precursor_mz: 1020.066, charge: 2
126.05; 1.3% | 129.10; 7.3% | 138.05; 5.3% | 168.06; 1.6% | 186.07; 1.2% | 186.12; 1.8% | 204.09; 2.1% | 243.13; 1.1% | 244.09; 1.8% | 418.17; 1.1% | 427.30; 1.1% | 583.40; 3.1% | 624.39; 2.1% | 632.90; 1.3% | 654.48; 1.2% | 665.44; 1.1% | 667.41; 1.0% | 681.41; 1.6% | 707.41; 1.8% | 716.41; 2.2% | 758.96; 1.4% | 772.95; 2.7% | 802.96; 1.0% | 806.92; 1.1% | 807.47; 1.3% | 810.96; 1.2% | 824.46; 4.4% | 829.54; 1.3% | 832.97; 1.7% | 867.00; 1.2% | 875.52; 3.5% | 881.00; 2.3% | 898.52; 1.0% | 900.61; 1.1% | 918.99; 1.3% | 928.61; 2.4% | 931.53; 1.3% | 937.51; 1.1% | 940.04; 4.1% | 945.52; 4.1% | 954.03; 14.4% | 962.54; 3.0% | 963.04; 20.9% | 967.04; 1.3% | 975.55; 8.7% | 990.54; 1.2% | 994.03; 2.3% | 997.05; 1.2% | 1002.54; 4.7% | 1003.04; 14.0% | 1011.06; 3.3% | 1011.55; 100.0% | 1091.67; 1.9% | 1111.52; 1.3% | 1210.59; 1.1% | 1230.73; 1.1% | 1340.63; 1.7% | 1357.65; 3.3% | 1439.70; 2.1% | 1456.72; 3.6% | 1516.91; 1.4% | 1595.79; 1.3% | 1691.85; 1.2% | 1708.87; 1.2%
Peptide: GKKLRVFVYRNSLCIEN - 99%
Mods: none
Formula: C91H151N27O24S
Share of listed intensity explained: 63%
Bond coverage: 11 of 16
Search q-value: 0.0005
Protein: Transforming growth factor-beta-induced protein ig-h3 (TGFBI, Q15582)
Taxon: Homo sapiens
Neutral mass: 2038.117 Da
What each peak is: 186.12 = b2, 243.13 = internal-IE, 244.09 = y2-H2O, 418.17 = internal-NSLC, 427.30 = b4, 583.40 = b5, 624.39 = b10++, 665.44 = b6-NH3, 681.41 = b11++, 716.41 = b12-NH3++, 772.95 = b13-NH3++, 806.92 = y13++, 824.46 = b14-NH3++, 829.54 = b7, 832.97 = b14++, 881.00 = b15-NH3++, 900.61 = a8, 918.99 = y15-NH3++, 928.61 = b8, 945.52 = b16-NH3++, 954.03 = b16++, 1011.06 = precursor-H2O++, 1011.55 = precursor-NH3++, 1091.67 = b9, 1111.52 = y9, 1210.59 = y10, 1230.73 = b10-NH3, 1340.63 = y11-NH3, 1357.65 = y11, 1439.70 = y12-NH3, 1456.72 = y12, 1595.79 = y13-NH3, 1708.87 = y14-NH3

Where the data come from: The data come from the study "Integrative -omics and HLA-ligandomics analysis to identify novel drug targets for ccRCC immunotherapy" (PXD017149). Organism(s): Homo sapiens. The analysis was done without digesting the sample with a protease. Instrument: LTQ Orbitrap; fragmentation: HCD.